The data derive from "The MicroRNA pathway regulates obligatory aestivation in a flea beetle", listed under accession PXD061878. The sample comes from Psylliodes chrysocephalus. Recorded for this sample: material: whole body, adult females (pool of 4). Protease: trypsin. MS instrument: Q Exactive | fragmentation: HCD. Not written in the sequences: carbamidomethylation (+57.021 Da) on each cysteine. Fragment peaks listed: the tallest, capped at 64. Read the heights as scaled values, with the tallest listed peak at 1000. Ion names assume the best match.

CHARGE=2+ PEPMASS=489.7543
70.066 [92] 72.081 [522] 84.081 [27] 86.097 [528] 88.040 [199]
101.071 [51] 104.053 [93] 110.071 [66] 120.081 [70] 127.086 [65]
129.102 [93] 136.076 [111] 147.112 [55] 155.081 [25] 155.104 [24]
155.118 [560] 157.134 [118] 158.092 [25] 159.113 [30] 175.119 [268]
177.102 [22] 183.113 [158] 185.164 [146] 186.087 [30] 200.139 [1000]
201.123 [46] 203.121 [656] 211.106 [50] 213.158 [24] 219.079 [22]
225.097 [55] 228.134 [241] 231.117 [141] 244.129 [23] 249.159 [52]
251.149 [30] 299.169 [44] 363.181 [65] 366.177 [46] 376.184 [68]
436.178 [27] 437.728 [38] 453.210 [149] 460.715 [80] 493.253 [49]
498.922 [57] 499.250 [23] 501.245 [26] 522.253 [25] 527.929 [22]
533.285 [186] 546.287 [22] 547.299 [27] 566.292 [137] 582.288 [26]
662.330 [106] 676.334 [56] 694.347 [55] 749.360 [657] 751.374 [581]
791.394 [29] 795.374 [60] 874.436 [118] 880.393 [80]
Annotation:
ion	m/z
y1	175.119
y3	453.210
y4	566.292
y5	694.347
y6	751.374
b2	228.134
y1-17	158.092
y3-17	436.178
b2-17	211.106
a2	200.139
internal LGQ	299.169
imm(L/I)	86.097
imm(D)	88.040
imm(Q)	101.071
imm(Y)	136.076
Peptide: NLGQIYDR
Estimated confidence: firm
Elemental formula: C42H67N13O14 | Calculated mass: 977.4930 Da | Precursor error: +1.0 ppm | Intensity explained: 40% | Cleavages seen: 5 of 7 | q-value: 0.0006 | Precursor neutral mass: 977.494 Da | Residues the ladder does not order: N1-L2, Y6-D7
Apparently also in the isolation window: VMSEGLGMR/2 at m/z 490.24, with b2 231.117, y3 363.181, y5 533.285, y6 662.330, y7 749.360